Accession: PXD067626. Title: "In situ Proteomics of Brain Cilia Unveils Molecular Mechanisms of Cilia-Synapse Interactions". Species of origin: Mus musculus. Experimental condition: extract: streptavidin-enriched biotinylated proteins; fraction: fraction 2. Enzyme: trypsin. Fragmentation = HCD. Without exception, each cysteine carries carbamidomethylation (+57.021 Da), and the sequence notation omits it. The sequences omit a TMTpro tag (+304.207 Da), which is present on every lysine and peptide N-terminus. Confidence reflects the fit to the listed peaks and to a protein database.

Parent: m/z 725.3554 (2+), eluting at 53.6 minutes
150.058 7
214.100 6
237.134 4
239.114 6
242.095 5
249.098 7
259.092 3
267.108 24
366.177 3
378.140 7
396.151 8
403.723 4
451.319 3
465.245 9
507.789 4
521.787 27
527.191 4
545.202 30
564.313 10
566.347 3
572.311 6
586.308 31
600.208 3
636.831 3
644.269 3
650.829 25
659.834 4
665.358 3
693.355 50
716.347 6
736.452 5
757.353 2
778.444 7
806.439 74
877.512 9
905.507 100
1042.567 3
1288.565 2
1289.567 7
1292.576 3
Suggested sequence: CVELVHEEM
Match probability: 0.99
PTMs: only the fixed ones
Formula: C55[13C]7H101N13[15N]2O20S2
Calculated mass: 1448.6964 Da
Precursor error: -0.1 ppm
Matched intensity: 89%
Source protein: Dynamin-1-like protein (Dnm1l, Q8K1M6)
Residues: 431-439
Specificity: one end was not made by the enzyme
Peaks accounted for: {"150.058": "y(1)", "237.134": "int(VH)", "239.114": "int(HE-CO)", "249.098": "int(HE-H2O)", "259.092": "int(EE)", "267.108": "int(HE)", "366.177": "int(VHE)", "378.140": "int(HEE-H2O)", "396.151": "int(HEE)", "465.245": "b(1)", "521.787": "b(6)++", "527.191": "y(4)-H2O", "545.202": "y(4)", "564.313": "b(2)", "586.308": "b(7)++", "644.269": "y(5)", "650.829": "b(8)++", "665.358": "a(3)", "693.355": "b(3)", "716.347": "prec-H2O++", "757.353": "y(6)", "778.444": "a(4)", "806.439": "b(4)", "877.512": "a(5)", "905.507": "b(5)", "1042.567": "b(6)"}